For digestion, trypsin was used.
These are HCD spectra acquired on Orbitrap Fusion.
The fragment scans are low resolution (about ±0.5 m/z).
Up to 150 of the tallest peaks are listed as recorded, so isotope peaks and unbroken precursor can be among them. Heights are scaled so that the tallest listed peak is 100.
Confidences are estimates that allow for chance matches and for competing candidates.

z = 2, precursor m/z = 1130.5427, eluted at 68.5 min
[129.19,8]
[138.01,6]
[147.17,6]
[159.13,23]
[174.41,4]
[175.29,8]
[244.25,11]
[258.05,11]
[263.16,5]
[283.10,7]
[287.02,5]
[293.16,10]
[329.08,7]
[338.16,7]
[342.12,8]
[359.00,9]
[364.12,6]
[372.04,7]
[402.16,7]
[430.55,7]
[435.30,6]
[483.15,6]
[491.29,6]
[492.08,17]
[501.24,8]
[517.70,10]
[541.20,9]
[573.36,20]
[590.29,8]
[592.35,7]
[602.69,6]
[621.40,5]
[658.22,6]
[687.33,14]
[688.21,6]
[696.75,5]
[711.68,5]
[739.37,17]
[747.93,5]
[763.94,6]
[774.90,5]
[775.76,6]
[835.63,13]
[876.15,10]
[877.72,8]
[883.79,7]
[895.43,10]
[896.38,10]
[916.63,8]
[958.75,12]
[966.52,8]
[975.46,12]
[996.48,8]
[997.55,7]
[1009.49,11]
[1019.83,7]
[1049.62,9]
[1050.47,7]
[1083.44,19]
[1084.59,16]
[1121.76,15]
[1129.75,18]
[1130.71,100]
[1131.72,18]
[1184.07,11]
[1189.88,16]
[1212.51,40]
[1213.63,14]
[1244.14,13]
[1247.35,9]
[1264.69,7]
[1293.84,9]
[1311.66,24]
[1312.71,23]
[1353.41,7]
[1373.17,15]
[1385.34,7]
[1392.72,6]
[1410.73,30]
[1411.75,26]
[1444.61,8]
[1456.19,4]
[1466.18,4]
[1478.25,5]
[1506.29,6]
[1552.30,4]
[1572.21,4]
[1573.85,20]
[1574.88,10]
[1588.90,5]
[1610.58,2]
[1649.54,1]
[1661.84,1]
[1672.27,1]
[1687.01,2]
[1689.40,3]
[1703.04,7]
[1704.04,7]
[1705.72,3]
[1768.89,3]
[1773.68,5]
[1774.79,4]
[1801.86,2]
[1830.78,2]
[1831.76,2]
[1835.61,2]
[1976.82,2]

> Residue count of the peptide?
Residue count: 21.

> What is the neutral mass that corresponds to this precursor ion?
With 1.00728 as the proton mass, (m/z − 1.00728) × 2 = 2259.071 Da.

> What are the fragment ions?
147.17 (y1); 491.29 (y4); 592.35 (y5); 739.37 (y6); 895.43 (y8); 996.48 (y9); 1083.44 (y10); 1212.51 (y11); 1311.66 (y12); 1410.73 (y13); 1573.85 (y14); 1703.04 (y15); 1773.68 (y16); 1830.78 (y17); 359.00 (b3); 687.33 (b7); 1264.69 (b12); 129.19 (y1-H2O); 1392.72 (y13-H2O); 402.16 (a4); 244.25 (b2 or y2-H2O); 1121.76 (precursor-H2O(2+)); 688.21 (b7 isotope); 1084.59 (y10 isotope); 1213.63 (y11 isotope); 1312.71 (y12 isotope); 1411.75 (y13 isotope); 1574.88 (y14 isotope); 1704.04 (y15 isotope); 1774.79 (y16 isotope); 1831.76 (y17 isotope)

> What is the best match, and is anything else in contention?
WGDAGAEYVVESTGVFTTKDK [very high, 99%]

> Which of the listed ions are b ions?
b3, b7 and b12.

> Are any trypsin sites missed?
1 left uncut: after K19.